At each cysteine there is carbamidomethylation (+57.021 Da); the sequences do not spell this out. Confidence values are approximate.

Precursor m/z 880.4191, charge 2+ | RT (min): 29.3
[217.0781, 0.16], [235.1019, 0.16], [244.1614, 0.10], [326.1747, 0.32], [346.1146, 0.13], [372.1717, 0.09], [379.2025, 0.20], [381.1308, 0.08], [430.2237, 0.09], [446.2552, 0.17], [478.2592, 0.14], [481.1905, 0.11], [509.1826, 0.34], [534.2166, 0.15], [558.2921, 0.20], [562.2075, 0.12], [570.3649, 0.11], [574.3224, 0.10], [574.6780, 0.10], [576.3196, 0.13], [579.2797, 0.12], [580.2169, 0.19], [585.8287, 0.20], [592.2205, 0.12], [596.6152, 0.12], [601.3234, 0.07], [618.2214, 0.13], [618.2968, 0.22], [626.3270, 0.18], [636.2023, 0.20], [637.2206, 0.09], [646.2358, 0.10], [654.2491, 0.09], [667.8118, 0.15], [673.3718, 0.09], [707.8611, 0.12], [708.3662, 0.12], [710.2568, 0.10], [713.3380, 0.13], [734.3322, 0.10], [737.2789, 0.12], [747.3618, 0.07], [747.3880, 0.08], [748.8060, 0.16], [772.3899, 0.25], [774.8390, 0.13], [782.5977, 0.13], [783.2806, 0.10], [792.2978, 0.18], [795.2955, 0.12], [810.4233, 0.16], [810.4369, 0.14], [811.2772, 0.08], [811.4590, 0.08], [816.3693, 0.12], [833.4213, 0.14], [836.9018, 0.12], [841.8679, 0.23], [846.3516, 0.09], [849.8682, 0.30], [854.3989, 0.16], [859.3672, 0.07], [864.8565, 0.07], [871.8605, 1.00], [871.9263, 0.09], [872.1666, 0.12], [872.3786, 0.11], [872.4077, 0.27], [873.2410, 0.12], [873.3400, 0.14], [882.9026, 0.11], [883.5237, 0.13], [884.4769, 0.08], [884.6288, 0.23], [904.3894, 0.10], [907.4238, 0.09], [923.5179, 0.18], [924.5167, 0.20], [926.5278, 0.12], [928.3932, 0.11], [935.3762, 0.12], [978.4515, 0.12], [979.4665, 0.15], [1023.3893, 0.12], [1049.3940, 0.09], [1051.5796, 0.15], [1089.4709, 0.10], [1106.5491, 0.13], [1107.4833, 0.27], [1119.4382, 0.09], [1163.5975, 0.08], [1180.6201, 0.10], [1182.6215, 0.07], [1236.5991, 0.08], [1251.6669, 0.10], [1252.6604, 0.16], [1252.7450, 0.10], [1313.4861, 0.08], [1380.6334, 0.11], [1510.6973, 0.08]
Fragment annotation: {"y4": 446.26, "y6": 673.37, "y7": 810.44, "y8": 923.52, "y9": 1051.58, "y10": 1180.62, "y11": 1251.67, "y11(2+)": 626.33, "y12(2+)": 707.86, "y13(2+)": 772.39, "y14(2+)": 836.90, "b2": 217.08, "b3": 346.11, "b4": 509.18, "b5": 580.22, "y10-17": 1163.60, "b5-18": 562.21, "a4": 481.19, "y12(2+) M+1": 708.37, "y8 M+1": 924.52}
Proposed peptide: SEEYAEQLHVQLADK [firm, 99%]
PTMs: none
Monoisotopic mass: 1758.8424 Da
Share of listed intensity explained: 21%
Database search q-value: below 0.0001
Neutral mass: 1758.824 Da

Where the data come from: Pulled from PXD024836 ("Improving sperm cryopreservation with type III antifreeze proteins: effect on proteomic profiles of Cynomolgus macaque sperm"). Sample details: organism: Macaca fascicularis; material: sperm. Protease: trypsin. Spectrometer: timsTOF Pro.